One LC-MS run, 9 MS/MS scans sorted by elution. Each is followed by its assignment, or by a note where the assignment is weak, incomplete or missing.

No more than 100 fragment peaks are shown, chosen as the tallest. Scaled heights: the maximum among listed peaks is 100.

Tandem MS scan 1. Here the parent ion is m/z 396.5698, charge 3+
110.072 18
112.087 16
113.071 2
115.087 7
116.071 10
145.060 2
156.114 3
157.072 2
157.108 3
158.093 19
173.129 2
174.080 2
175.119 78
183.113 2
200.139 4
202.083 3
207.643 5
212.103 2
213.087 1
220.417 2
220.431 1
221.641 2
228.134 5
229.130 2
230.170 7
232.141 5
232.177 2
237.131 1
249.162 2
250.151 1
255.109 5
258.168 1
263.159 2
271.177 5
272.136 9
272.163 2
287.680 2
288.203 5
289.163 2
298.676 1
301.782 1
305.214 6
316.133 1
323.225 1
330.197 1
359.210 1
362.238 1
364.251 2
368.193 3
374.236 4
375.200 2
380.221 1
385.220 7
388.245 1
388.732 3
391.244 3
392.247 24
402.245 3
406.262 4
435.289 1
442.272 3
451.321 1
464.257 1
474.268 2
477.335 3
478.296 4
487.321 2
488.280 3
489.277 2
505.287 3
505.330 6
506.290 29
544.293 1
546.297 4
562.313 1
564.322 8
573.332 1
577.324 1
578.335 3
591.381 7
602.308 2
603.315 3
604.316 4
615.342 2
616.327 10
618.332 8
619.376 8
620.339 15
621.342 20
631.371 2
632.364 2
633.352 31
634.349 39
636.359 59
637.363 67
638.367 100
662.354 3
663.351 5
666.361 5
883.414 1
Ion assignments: 175.119 (y1+); 375.200 (y3+); 474.268 (y4+); 573.332 (y5+); 442.272 (b1+); 221.641 (b1++); 272.163 (b2++); 157.108 (y1-H2O+); 158.093 (y1-NH3+); 263.159 (b2-H2O++); 298.676 (b3-H2O++); 110.072 (immonium H); 112.087 (immonium R-NH3); 305.214 (cleaved tag)
Sequence: [TMTpro]-HTAVVAER as its M+1 isotope [0.70]; alternatively anything else [0.30]
Neutral mass: 1186.688 Da (M+1 peak)

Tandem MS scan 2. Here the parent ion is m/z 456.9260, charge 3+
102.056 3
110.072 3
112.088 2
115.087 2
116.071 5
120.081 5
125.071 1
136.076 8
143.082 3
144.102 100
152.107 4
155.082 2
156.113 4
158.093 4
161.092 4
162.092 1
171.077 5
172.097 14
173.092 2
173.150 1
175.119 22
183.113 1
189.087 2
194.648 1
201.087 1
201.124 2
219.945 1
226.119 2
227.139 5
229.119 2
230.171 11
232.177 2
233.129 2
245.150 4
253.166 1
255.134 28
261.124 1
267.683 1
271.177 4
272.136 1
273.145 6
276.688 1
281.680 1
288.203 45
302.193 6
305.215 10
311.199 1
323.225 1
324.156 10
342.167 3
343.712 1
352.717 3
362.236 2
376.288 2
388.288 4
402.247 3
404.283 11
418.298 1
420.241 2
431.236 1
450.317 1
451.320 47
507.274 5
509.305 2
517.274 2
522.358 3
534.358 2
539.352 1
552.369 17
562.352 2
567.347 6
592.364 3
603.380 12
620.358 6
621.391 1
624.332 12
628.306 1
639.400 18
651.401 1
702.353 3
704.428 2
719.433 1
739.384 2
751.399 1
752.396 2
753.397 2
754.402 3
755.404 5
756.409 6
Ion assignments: 175.119 (y1+); 402.247 (y3+); 517.274 (y4+); 702.353 (y6+); 404.283 (b1+); 567.347 (b2+); 158.093 (y1-NH3+); 272.136 (y2-NH3+); 628.306 (y5-NH3+); 376.288 (a1+); 539.352 (a2+); 112.088 (immonium R-NH3); 136.076 (immonium Y); 305.215 (cleaved tag)
Sequence: [TMTpro]-VYVGQDLNR as its M+1 isotope [0.80]; alternatively anything else [0.20]
Neutral mass: 1367.756 Da (M+1 peak)

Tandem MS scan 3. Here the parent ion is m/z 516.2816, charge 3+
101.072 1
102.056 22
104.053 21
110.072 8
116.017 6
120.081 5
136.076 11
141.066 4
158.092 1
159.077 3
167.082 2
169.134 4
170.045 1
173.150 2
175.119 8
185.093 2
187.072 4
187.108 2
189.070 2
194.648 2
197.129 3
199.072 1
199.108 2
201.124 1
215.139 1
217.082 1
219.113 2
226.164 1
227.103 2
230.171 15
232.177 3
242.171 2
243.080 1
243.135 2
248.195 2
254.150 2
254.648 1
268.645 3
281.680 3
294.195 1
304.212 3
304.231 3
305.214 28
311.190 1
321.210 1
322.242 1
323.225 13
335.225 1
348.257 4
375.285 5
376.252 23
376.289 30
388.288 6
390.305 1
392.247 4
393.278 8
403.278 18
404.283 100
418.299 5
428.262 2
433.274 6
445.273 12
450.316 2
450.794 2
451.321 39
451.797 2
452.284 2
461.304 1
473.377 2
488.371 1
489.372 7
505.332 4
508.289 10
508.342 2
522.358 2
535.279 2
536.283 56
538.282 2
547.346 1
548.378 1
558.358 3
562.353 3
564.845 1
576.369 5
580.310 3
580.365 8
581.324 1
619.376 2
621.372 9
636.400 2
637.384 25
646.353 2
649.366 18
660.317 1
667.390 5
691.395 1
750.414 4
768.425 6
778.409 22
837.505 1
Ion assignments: 451.321 (y1+); 226.164 (y1++); 580.365 (y2+); 637.384 (y3+); 768.425 (y4+); 376.252 (b1+); 536.283 (b2+); 649.366 (b3+); 778.409 (b4+); 562.353 (y2-H2O+); 281.680 (y2-H2O++); 619.376 (y3-H2O+); 750.414 (y4-H2O+); 348.257 (a1+); 508.289 (a2+); 621.372 (a3+); 102.056 (immonium E); 104.053 (immonium M); 305.214 (cleaved tag)
Sequence: [TMTpro]-AC[Carbamidomethyl]IEMGEK[TMTpro] as its M+1 isotope [0.99]
Modifications: a TMTpro tag on the N-terminus, carbamidomethylation on C2 and a TMTpro tag on K8
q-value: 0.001
Neutral mass: 1545.823 Da (M+1 peak)

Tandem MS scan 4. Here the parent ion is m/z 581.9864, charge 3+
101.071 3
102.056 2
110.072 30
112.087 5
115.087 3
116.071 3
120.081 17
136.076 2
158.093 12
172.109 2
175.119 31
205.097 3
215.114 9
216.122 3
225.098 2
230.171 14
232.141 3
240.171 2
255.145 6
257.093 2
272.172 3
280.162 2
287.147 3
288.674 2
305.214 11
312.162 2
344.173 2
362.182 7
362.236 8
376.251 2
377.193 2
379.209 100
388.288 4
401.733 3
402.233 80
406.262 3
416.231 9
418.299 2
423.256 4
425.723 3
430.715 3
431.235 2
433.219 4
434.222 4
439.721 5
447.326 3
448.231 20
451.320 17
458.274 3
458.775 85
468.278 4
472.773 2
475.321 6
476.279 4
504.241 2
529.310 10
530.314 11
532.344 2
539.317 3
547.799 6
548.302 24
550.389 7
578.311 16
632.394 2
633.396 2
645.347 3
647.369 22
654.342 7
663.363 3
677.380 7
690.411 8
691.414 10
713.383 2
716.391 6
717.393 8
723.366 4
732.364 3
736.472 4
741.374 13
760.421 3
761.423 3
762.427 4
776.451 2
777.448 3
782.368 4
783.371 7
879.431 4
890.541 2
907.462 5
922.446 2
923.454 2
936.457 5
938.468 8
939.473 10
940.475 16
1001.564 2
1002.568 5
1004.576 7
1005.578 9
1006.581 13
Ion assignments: 451.320 (y1+); 550.389 (y2+); 736.472 (y3+); 1002.568 (y5+); 468.278 (b1+); 539.317 (b2+); 654.342 (b3+); 741.374 (b4+); 439.721 (b5++); 504.241 (b6++); 723.366 (b4-H2O+); 430.715 (b5-H2O++); 713.383 (a4+); 102.056 (immonium E); 110.072 (immonium H); 136.076 (immonium Y); 305.214 (cleaved tag)
Sequence: [TMTpro]-YADSHEWVK[TMTpro] as its M+1 isotope [0.90]
Modifications: a TMTpro tag on the N-terminus and a TMTpro tag on K9
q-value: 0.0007
Neutral mass: 1742.937 Da (M+1 peak)

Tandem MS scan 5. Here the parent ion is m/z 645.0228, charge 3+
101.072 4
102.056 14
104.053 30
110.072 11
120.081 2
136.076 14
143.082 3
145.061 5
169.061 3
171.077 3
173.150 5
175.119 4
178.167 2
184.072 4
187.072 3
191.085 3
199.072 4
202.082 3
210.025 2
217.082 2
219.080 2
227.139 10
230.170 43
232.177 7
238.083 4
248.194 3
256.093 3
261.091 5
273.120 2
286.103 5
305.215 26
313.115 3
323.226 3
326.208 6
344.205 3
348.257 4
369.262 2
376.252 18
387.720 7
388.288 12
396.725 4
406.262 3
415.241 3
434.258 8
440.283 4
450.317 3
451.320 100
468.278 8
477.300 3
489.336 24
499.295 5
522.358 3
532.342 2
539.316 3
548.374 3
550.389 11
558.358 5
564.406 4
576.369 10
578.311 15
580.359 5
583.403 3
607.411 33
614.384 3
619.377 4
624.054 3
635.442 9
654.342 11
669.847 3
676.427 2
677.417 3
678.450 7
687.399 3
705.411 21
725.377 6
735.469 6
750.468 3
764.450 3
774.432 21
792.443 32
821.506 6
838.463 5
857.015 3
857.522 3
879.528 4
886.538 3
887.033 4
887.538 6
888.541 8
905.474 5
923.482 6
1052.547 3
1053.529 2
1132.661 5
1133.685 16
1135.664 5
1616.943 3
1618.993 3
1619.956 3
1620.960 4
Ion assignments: 451.320 (y1+); 550.389 (y2+); 607.411 (y3+); 678.450 (y4+); 735.469 (y5+); 879.528 (y7+); 376.252 (b1+); 489.336 (b2+); 576.369 (b3+); 705.411 (b4+); 792.443 (b5+); 923.482 (b6+); 558.358 (b3-H2O+); 687.399 (b4-H2O+); 774.432 (b5-H2O+); 905.474 (b6-H2O+); 348.257 (a1+); 548.374 (a3+); 677.417 (a4+); 764.450 (a5+); 145.061 (GS internal); 169.061 (EG-H2O internal); 184.072 (GSG-H2O internal); 187.072 (EG internal); 191.085 (SM-CO internal); 199.072 (SE-H2O internal); 202.082 (GSG internal); 217.082 (SE internal); 219.080 (SM internal); 261.091 (ME internal); 273.120 (GSGA internal); 102.056 (immonium E); 104.053 (immonium M); 305.215 (cleaved tag)
Sequence: [TMTpro]-AISESMEGSGAGVK[TMTpro] as its M+2 isotope [0.99]
Modifications: a TMTpro tag on the N-terminus and a TMTpro tag on K14
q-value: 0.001
Neutral mass: 1932.047 Da (M+2 peak)

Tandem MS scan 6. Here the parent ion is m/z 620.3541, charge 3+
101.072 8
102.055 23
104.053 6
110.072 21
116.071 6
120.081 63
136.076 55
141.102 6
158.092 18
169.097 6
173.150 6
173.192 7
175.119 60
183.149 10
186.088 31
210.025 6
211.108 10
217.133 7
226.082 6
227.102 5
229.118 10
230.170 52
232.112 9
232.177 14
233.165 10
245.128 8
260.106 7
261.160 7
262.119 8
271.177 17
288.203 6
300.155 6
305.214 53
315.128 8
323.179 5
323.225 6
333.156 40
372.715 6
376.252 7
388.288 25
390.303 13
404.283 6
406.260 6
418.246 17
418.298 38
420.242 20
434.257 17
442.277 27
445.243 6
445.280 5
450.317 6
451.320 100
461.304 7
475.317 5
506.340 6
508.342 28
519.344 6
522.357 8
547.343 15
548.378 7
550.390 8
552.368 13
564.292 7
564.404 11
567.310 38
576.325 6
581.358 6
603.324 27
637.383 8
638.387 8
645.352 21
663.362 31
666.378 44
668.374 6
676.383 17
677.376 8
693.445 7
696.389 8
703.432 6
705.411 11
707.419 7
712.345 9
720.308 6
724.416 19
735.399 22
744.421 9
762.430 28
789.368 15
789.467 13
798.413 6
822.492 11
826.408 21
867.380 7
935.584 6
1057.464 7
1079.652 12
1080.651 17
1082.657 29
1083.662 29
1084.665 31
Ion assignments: 451.320 (y1+); 508.342 (y2+); 637.383 (y3+); 724.416 (y4+); 677.376 (y11++); 434.257 (b1+); 576.325 (b3+); 663.362 (b4+); 762.430 (b5+); 668.374 (y11-H2O++); 645.352 (b4-H2O+); 744.421 (b5-H2O+); 406.260 (a1+); 102.055 (immonium E); 305.214 (cleaved tag); 638.387 (y3+ isotope)
Sequence: [TMTpro]-EAASVVSSVSEGK[TMTpro] as its M+1 isotope [0.99]
Modifications: a TMTpro tag on the N-terminus and a TMTpro tag on K13
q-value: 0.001
Neutral mass: 1858.040 Da (M+1 peak)

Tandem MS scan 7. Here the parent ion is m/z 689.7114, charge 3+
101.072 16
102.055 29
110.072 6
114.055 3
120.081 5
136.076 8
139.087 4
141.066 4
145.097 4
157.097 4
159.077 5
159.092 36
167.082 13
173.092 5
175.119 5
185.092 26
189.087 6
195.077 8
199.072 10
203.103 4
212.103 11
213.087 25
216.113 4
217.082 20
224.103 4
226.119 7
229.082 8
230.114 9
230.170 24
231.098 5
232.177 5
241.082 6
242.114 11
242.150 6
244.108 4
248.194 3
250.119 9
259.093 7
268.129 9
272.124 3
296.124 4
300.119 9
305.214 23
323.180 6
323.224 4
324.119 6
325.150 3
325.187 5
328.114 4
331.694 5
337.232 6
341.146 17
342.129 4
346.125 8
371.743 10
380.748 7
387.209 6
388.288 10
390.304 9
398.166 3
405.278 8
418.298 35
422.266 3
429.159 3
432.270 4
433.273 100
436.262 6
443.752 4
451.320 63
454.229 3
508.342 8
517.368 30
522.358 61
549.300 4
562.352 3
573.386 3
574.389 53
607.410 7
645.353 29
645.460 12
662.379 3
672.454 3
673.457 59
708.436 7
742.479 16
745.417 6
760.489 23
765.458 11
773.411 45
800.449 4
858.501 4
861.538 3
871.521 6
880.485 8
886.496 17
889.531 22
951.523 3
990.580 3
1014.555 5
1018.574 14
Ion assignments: 451.320 (y1+); 522.358 (y2+); 708.436 (y3+); 765.458 (y4+); 880.485 (y5+); 951.523 (y6+); 433.273 (b1+); 645.353 (b3+); 773.411 (b4+); 886.496 (b5+); 1014.555 (b6+); 405.278 (a1+); 745.417 (a4+); 858.501 (a5+); 341.146 (PDQ internal); 454.229 (PDQL internal); 101.072 (immonium Q); 159.092 (immonium W); 305.214 (cleaved tag)
Sequence: [TMTpro]-QPDQLQTADGWAK[TMTpro] as its M+1 isotope [0.99]
Modifications: a TMTpro tag on the N-terminus and a TMTpro tag on K13
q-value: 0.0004
Neutral mass: 2066.112 Da (M+1 peak)

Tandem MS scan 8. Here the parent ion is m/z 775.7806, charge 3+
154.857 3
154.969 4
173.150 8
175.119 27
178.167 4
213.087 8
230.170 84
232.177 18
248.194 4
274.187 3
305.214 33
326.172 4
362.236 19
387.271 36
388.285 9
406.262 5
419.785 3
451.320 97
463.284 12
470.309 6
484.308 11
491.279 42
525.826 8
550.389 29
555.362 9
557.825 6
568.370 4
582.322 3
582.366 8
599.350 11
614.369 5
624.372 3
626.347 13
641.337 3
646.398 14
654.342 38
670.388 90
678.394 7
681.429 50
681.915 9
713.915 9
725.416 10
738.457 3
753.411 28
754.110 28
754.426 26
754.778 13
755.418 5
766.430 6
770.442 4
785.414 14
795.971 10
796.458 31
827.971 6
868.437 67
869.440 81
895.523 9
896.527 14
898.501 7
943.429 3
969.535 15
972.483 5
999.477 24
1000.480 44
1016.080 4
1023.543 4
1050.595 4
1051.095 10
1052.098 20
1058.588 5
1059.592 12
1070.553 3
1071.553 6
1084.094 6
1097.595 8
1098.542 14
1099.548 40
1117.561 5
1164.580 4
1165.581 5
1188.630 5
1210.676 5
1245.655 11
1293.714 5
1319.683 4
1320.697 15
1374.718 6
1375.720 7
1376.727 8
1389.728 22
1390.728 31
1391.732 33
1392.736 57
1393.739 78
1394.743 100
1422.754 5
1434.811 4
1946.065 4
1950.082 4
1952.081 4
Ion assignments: 175.119 (y1+); 274.187 (y2+); 387.271 (y3+); 599.350 (y5+); 670.388 (y6+); 785.414 (y7+); 898.501 (y8+); 969.535 (y9+); 1097.595 (y10+); 1210.676 (y11+); 406.262 (b1+); 419.785 (b2++); 484.308 (b3++); 557.825 (b4++); 614.369 (b5++); 678.394 (b6++); 713.915 (b7++); 827.971 (b9++); 582.322 (y5-NH3+); 1293.714 (y12-CH4SO+); 1422.754 (y13-CH4SO+); 754.110 (precursor-CH4SO+++); 305.214 (cleaved tag)
Sequence: [TMTpro]-TK[TMTpro]EM[Oxidation]IQAIDAPDIVR as its M+1 isotope [0.99]
Modifications: a TMTpro tag on the N-terminus, a TMTpro tag on K2 and oxidation on M4
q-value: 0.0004
Neutral mass: 2324.320 Da (M+1 peak)

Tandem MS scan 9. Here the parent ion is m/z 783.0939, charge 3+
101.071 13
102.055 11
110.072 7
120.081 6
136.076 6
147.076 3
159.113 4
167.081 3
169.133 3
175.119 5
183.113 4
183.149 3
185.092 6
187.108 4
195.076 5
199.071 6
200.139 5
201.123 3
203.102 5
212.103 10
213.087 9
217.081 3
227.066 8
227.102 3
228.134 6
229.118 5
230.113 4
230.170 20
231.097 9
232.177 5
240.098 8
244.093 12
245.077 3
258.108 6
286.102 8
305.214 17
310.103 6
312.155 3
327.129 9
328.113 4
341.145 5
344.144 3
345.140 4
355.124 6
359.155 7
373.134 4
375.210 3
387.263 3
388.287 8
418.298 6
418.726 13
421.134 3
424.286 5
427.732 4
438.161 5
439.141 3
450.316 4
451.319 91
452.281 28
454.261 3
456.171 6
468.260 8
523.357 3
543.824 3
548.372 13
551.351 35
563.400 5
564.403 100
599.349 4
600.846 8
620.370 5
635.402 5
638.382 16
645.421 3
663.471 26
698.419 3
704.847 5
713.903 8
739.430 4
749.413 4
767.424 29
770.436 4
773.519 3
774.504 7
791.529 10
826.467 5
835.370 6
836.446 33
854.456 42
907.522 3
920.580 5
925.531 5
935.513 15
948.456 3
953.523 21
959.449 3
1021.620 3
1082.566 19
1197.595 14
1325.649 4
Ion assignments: 451.319 (y1+); 564.403 (y2+); 663.471 (y3+); 791.529 (y4+); 920.580 (y5+); 1021.620 (y6+); 452.281 (b1+); 551.351 (b2+); 638.382 (b3+); 767.424 (b4+); 854.456 (b5+); 953.523 (b6+); 1082.566 (b7+); 1197.595 (b8+); 1325.649 (b9+); 773.519 (y4-H2O+); 774.504 (y4-NH3+); 620.370 (b3-H2O+); 749.413 (b4-H2O+); 836.446 (b5-H2O+); 935.513 (b6-H2O+); 424.286 (a1+); 523.357 (a2+); 739.430 (a4+); 826.467 (a5+); 925.531 (a6+); 159.113 (VS-CO internal); 187.108 (VS internal); 199.071 (SE-H2O internal); 200.139 (QV-CO internal); 201.123 (VE-CO internal); 203.102 (TE-CO internal); 212.103 (QT-H2O internal); 213.087 (TE-H2O internal); 217.081 (SE internal); 227.066 (ED-H2O internal); 228.134 (QV internal); 229.118 (VE internal); 230.113 (QT internal); 231.097 (TE internal); 240.098 (EQ-H2O internal); 244.093 (DQ internal); 245.077 (ED internal); 258.108 (EQ internal); 327.129 (DQT-H2O internal); 341.145 (QTE-H2O internal); 344.144 (VED internal); 345.140 (DQT internal); 355.124 (EDQ-H2O internal); 359.155 (QTE internal); 373.134 (EDQ internal); 101.071 (immonium Q); 102.055 (immonium E); 120.081 (immonium F); 305.214 (cleaved tag)
Sequence: [TMTpro]-FVSESVEDQTEQVLK[TMTpro] as its M+1 isotope [0.99]
Modifications: a TMTpro tag on the N-terminus and a TMTpro tag on K15
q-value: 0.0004
Species: Arabidopsis thaliana
Neutral mass: 2346.260 Da (M+1 peak)

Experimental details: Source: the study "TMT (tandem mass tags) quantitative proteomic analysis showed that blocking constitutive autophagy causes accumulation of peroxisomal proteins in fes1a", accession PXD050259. Biological source: Arabidopsis thaliana. Recorded for this sample: material: seedlings; medium: MS solid medium. Protease used: trypsin. Setup: Q Exactive HF, HCD.